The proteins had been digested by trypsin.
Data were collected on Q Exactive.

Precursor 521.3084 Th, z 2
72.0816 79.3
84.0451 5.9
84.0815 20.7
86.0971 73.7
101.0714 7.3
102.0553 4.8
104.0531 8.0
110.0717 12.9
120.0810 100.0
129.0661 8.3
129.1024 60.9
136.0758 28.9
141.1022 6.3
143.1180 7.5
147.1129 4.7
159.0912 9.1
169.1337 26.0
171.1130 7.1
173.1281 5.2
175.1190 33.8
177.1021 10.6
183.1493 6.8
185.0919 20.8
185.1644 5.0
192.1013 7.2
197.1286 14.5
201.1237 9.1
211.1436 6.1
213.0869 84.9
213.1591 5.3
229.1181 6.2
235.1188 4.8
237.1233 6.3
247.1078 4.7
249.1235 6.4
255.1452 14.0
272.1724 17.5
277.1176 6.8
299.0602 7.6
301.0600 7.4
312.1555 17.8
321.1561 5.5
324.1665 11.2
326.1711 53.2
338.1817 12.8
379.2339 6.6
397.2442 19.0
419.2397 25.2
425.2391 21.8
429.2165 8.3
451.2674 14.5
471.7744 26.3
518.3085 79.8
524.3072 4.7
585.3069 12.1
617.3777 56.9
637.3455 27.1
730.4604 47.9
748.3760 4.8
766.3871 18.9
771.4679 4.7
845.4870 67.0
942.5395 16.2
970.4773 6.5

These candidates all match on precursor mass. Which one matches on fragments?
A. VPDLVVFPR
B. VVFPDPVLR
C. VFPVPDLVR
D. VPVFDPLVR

Option A.

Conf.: 0.99
Marked peaks: {"Imm-F": 120.08, "internal PD": 213.09, "y4": 518.31, "Imm-V": 72.08, "Imm-L/I": 86.10, "y7": 845.49, "y5": 617.38, "internal PDL": 326.17, "y6": 730.46, "y1": 175.12, "y8(2+)": 471.77, "a2": 169.13, "y3": 419.24, "b4": 425.24, "internal PD-28": 185.09, "a4": 397.24, "b3": 312.16, "y2": 272.17, "y8": 942.54, "b2": 197.13, "y2-17": 255.15, "internal DL-28": 201.12, "internal DL": 229.12, "internal LV": 213.16, "internal LV-28": 185.16, "b5": 524.31}
Likely co-fragmented peptide: AGFEWLYR [z=2] - b2 129.07, y2 338.18, y3 451.27, y4 637.35, y5 766.39, y7 970.48